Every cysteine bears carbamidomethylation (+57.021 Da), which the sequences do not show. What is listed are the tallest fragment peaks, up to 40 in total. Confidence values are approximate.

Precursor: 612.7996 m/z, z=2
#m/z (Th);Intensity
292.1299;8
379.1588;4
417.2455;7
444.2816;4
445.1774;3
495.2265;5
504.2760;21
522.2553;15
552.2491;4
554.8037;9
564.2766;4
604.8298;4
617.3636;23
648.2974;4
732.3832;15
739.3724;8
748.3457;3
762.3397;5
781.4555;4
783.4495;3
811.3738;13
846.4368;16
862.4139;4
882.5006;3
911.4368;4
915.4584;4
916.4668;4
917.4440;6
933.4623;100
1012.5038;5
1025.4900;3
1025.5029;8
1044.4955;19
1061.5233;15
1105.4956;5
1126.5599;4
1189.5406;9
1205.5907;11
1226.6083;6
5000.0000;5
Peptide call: YQSNDISLER [very high, 99%]
Molecular formula: C51H81N15O20; Calculated mass: 1223.5782 Da; Share of listed intensity explained: 63%; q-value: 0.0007; Neutral mass: 1223.585 Da; Residues whose order the peaks leave open: L8-R10
Peak annotations:
m/z 417.2455: y_3
m/z 504.2760: y_4
m/z 617.3636: y_5
m/z 732.3832: y_6
m/z 846.4368: y_7
m/z 933.4623: y_8
m/z 1061.5233: y_9
m/z 292.1299: b_2
m/z 379.1588: b_3
m/z 915.4584: y_8-H2O
m/z 1044.4955: y_9-NH3
m/z 522.2553: y_9-H2O 2+
m/z 916.4668: y_8-H2O iso1

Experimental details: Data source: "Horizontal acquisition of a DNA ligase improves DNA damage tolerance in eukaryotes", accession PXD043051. The biological source of the sample is Adineta vaga. Sample details: material: whole animal soluble protein extract. Proteins were cut into peptides with trypsin. Which instrument? timsTOF Pro.